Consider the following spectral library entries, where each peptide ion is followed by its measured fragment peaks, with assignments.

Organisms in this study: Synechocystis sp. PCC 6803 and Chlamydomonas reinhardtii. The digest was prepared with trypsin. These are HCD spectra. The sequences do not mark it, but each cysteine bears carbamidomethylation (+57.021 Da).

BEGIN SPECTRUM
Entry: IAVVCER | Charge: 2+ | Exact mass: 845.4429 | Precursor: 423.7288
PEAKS
733.363	999 (y6)
662.326	992 (y5)
226.279	634
563.260	565 (y4)
185.128	457 (b2)
157.133	373 (a2)
464.191	324 (y3)
447.165	140 (y3-NH3)
175.118	133 (y1)
171.149	125
226.263	114
129.102	60
724.366	56
147.114	54
186.290	52
382.587	51
297.525	51
122.515	50
172.111	50
137.132	47
207.073	44
267.931	41
END SPECTRUM
Match probability: 0.98